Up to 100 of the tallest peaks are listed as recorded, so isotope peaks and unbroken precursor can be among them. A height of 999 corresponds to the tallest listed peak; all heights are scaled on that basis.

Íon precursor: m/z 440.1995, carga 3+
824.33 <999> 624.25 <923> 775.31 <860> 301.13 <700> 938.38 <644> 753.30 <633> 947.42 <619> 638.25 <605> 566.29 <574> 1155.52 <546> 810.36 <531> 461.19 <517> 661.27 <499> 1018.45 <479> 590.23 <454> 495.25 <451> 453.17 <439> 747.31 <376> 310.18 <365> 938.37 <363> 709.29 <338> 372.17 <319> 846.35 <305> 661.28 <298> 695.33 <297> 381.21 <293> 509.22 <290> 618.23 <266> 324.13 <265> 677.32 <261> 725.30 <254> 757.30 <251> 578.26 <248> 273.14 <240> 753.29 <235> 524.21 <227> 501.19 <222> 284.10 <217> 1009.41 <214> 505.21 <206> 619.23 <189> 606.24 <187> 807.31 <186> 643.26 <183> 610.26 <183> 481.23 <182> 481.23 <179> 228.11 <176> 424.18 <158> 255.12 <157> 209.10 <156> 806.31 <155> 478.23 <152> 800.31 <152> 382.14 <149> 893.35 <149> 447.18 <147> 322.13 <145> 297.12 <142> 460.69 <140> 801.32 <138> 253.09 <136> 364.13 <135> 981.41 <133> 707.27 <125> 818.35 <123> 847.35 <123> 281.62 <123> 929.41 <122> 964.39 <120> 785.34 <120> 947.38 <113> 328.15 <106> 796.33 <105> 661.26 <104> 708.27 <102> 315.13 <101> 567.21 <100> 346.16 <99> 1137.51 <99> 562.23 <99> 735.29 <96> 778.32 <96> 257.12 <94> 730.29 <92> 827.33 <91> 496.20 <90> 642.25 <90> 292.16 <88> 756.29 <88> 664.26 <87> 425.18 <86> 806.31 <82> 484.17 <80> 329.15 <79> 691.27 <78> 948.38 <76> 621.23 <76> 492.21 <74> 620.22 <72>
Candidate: YHAHDEANAYK [0.99]
PTMs: none
Calculated monoisotopic mass: 1317.5738 Da
Explained intensity: 57%
Cleavages seen: 9 of 10
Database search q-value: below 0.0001
Source protein: Small ribosomal subunit protein uS17 (rpsQ, B8H4E3)
Protein positions: 42-52
Protein's organism: Caulobacter vibrioides
Observed mass: 1317.577 Da
Order not shown by the fragments: Y10-K11
Identified fragments: [(209.10, "internal-HA"), (253.09, "internal-HD"), (255.12, "b4^2"), (257.12, "internal-ANA"), (273.14, "a2"), (292.16, "y2-18"), (301.13, "b2"), (310.18, "y2"), (324.13, "internal-AHD"), (346.16, "internal-HAH"), (364.13, "internal-HDE-18"), (372.17, "b3"), (381.21, "y3"), (382.14, "internal-HDE"), (453.17, "internal-AHDE"), (460.69, "b8-18^2"), (461.19, "internal-HAHD"), (478.23, "y4-17"), (481.23, "a4"), (495.25, "y4"), (496.20, "b9-18^2"), (505.21, "b9^2"), (509.22, "b4"), (566.29, "y5"), (578.26, "y10^2"), (606.24, "b5-18"), (624.25, "b5"), (677.32, "y6-18"), (695.33, "y6"), (725.30, "a6"), (735.29, "b6-18"), (753.30, "b6"), (796.33, "a7"), (806.31, "b7-18"), (810.36, "y7"), (824.33, "b7"), (929.41, "y8-18"), (938.38, "b8"), (947.42, "y8"), (981.41, "a9"), (1009.41, "b9"), (1018.45, "y9"), (1137.51, "y10-18"), (1155.52, "y10")]

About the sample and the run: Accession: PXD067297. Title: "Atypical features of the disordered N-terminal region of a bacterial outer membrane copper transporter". This one is from Caulobacter vibrioides NA1000. Sample conditions: strain: NA1000; medium: PYE. Digest: trypsin. Note that the instrument was timsTOF Pro.